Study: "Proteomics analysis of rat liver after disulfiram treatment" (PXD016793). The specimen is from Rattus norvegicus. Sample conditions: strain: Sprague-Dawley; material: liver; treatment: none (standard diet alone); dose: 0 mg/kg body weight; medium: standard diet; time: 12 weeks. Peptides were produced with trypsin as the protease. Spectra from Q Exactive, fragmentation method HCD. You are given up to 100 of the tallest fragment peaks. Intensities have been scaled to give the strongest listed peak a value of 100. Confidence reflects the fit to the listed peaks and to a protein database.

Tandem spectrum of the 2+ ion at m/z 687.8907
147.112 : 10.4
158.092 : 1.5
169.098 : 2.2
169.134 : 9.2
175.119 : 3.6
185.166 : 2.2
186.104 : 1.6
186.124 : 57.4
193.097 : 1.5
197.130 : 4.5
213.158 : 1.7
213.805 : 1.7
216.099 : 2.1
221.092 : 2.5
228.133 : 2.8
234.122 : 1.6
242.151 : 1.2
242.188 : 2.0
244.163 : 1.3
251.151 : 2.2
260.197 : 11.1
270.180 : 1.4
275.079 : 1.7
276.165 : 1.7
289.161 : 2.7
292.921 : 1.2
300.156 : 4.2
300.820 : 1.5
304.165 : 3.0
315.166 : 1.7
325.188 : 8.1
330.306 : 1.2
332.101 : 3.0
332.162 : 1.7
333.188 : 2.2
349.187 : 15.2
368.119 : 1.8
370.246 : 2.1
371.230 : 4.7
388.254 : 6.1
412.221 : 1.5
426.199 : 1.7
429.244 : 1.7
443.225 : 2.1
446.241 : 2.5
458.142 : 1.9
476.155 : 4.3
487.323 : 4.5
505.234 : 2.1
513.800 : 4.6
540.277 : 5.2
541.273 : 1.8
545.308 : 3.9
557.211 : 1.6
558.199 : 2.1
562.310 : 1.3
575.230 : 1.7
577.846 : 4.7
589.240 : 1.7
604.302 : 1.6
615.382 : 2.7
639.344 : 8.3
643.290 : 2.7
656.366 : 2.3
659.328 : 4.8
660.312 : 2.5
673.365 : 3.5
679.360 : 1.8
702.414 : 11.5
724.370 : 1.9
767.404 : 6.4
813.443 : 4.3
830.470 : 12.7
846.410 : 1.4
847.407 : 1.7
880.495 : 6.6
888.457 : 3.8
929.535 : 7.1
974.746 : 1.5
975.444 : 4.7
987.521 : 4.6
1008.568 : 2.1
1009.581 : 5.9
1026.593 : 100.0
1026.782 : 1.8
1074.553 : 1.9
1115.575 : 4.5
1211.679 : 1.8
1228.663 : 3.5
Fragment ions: 1026.593: y9+, 186.124: GK internal, 349.187: b3+, 830.470: y7+, 702.414: y6+, 260.197: y2+, 147.112: y1+, 169.134: PV-CO internal, 639.344: PVQSQV internal, 325.188: PVQ internal, 929.535: y8+, 388.254: y3+, 540.277: PVQSQ internal, 371.230: y3-NH3+, 577.846: y10++, 987.521: b9+, 513.800: y9++, 1115.575: b10+, 197.130: PV internal, 487.323: y4+, 813.443: y7-NH3+, 545.308: b5+, 888.457: b8+, 673.365: b6+, 1228.663: b11+, 228.133: VQ internal, 615.382: y5+, 446.241: b4+, 221.092: b2+, 443.225: VQSQ internal, 370.246: y3-H2O+, 216.099: QS internal, 242.188: y2-H2O+, 332.162: b3-NH3+, 315.166: VQS internal, 193.097: a2+, 412.221: PVQS internal, 242.151: QL internal
Proposed peptide: YGKPVQSQVQLK
Chance of being right: 99%
Modifications: none
Molecular formula: C62H103N17O18
Monoisotopic mass: 1373.7667 Da
Mass error: +0.1 ppm
Bond coverage: 10 of 11
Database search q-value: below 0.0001
Protein match: Ornithine transcarbamylase, mitochondrial (Otc, P00481)
Taxon: Rattus norvegicus
Neutral mass: 1373.767 Da
Stretches of unproven order: Y1-G2